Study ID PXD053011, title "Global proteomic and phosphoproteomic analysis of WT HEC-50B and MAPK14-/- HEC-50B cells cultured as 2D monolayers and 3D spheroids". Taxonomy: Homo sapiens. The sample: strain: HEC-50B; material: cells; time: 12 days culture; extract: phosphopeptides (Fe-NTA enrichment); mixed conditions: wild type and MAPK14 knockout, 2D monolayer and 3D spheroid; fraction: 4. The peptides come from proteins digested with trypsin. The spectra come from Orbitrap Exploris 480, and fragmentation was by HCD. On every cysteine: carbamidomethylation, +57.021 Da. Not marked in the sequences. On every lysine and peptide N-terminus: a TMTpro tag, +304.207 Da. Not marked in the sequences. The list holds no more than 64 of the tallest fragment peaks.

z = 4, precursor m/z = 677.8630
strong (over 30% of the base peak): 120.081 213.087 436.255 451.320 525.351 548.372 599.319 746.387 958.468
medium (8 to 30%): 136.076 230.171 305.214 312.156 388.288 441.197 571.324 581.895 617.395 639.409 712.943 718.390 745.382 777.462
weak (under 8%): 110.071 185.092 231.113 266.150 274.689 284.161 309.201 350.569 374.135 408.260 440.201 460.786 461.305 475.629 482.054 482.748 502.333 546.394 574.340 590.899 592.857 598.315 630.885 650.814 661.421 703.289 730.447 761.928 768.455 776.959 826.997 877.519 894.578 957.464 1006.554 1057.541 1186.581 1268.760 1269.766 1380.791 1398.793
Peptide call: MYFPDVEFDIKS(+79.97)PK
Match confidence: very high
Other possibilities: -
Calculated monoisotopic mass: 2707.4154 Da | Mass error: +2.8 ppm | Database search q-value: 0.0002 | Species: Homo sapiens
Annotation: 451.320 -> y1, 548.372 -> y2, 274.689 -> y2++, 574.340 -> y4++, 630.885 -> y5++, 761.928 -> y7++, 436.255 -> b1, 599.319 -> b2, 746.387 -> b3, 958.468 -> b5, 1057.541 -> b6, 1186.581 -> b7, 617.395 -> y3-H3PO4, 309.201 -> y3-H3PO4++, 525.351 -> y4-H3PO4++, 581.895 -> y5-H3PO4++, 639.409 -> y6-H3PO4++, 712.943 -> y7-H3PO4++, 777.462 -> y8-H3PO4++, 826.997 -> y9-H3PO4++, 408.260 -> a1, 571.324 -> a2, 718.390 -> a3, 185.092 -> PD-CO internal, 213.087 -> PD internal, 312.156 -> PDV internal, 441.197 -> PDVE internal, 546.394 -> IK internal, 661.421 -> DIK internal, 703.289 -> PDVEFD internal, 120.081 -> imm(F), 136.076 -> imm(Y), 305.214 -> whole tag